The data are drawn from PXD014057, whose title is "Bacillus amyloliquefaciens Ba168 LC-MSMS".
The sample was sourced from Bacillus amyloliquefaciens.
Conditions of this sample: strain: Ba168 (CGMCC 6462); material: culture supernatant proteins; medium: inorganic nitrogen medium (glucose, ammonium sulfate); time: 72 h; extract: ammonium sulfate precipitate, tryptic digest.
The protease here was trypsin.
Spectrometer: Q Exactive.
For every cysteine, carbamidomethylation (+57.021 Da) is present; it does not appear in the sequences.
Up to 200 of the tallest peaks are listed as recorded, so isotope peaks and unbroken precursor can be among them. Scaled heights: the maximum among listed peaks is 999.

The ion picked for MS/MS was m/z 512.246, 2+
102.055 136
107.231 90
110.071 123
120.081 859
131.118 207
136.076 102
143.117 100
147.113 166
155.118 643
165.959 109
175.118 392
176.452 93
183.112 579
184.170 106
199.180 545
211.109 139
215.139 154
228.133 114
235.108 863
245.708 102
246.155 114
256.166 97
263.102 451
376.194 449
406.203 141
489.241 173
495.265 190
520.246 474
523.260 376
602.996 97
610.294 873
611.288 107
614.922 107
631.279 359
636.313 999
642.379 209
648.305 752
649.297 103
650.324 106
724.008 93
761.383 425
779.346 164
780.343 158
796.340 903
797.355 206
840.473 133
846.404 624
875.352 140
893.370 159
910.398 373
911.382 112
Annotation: 120.081: Imm-F; 175.118: y1; 235.108: a2; 263.102: b2; 406.203: y4; 520.246: y5; 631.279: y6-NH3; 648.305: y6; 761.383: y7
Peptide call: DFIQNGSSR (99%)
Modified residues: none | Theoretical neutral mass: 1022.4781 Da | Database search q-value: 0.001 | Stretches of unproven order: D1-F2, G6-S8